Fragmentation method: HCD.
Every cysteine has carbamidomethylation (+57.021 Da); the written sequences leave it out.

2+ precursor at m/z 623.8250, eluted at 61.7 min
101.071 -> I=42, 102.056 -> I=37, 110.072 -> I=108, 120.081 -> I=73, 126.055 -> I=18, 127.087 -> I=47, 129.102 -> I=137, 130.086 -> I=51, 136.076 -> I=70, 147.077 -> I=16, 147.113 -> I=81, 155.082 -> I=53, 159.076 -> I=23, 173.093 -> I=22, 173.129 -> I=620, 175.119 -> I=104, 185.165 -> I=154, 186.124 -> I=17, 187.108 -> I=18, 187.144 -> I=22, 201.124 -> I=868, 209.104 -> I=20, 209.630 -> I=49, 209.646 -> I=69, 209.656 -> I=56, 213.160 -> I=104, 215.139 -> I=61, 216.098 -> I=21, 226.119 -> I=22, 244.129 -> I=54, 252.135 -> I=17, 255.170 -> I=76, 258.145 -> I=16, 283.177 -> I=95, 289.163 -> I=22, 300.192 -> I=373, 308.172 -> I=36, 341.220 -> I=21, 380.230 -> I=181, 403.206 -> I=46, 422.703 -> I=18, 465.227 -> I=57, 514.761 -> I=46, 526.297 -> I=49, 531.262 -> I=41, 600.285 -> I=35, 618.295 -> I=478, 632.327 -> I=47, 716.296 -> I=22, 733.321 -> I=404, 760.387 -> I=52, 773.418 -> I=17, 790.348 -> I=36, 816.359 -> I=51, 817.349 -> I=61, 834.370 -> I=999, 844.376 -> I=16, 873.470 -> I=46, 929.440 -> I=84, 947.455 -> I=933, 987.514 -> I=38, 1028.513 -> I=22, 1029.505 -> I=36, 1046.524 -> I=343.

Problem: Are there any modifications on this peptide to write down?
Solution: No modifications to list.

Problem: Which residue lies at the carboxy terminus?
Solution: Arginine (R)

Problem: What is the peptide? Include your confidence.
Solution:
1) SLVLTDSQNNR - 99%

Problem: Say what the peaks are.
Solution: 101.071 is imm Q, 173.129 is a2, 175.119 is y1, 185.165 is LV-CO internal, 187.144 is LT-CO internal, 201.124 is b2, 213.160 is LV internal, 215.139 is LT internal, 216.098 is SQ internal, 289.163 is y2, 300.192 is b3, 403.206 is y3, 465.227 is y8-H2O 2+, 514.761 is y9-H2O 2+, 531.262 is y4, 600.285 is y5-H2O, 618.295 is y5, 716.296 is y6-NH3, 733.321 is y6, 816.359 is y7-H2O, 817.349 is y7-NH3, 834.370 is y7, 929.440 is y8-H2O, 947.455 is y8, 1028.513 is y9-H2O, 1029.505 is y9-NH3, 1046.524 is y9

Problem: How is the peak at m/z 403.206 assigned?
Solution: m/z 403.206: y3, the last 3 residues (NNR), charge 1+.

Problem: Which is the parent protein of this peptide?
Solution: Desmoglein-3 (DSG3, P32926), residues 565 to 575.